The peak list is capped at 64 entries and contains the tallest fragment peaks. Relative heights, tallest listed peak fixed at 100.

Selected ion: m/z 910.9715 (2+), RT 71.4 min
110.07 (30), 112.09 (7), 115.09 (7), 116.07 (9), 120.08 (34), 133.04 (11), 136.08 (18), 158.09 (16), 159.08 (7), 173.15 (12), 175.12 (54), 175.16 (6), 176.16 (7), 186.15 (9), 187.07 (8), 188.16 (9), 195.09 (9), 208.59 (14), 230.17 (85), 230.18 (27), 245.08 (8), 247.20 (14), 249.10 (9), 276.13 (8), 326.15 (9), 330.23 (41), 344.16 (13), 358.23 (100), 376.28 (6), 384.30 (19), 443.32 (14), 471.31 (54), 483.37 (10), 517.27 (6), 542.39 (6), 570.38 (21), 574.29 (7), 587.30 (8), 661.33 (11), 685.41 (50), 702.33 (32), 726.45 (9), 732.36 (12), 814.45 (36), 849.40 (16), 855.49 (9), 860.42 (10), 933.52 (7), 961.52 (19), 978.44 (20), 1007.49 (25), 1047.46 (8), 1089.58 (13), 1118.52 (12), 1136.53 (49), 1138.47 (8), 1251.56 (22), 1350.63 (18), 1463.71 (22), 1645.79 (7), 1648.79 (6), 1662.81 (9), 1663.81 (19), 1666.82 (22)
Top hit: (tmt)-QLVDEFQASGGVGER
Reliability: 99%
Runners-up: -
Formula: C75[13C]4H126N21[15N]O27; Share of listed intensity explained: 66%; Bond coverage: 11 of 14; Order not shown by the fragments: G11-E14
Ion assignments:
* 175.12 = y(1)
* 517.27 = y(5)
* 574.29 = y(6)
* 661.33 = y(7)
* 732.36 = y(8)
* 860.42 = y(9)
* 1007.49 = y(10)
* 1136.53 = y(11)
* 1251.56 = y(12)
* 1350.63 = y(13)
* 1463.71 = y(14)
* 358.23 = b(1)
* 471.31 = b(2)
* 570.38 = b(3)
* 685.41 = b(4)
* 814.45 = b(5)
* 961.52 = b(6)
* 1089.58 = b(7)
* 158.09 = y(1)-NH3
* 344.16 = y(3)-NH3
* 1118.52 = y(11)-H2O
* 330.23 = a(1)
* 443.32 = a(2)
* 542.39 = a(3)
* 933.52 = a(6)
* 159.08 = AS internal
* 187.07 = GE internal
* 245.08 = DE internal
* 276.13 = FQ internal
* 112.09 = imm R-NH3
* 120.08 = imm F
* 230.17 = tag ion

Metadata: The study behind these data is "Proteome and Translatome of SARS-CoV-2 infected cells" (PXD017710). The sample was sourced from Homo sapiens. Recorded for this sample: run type: fraction series; material: cells; fraction: 2. Digestion protease: trypsin. Acquisition details: instrument Q Exactive HF, fragmentation HCD.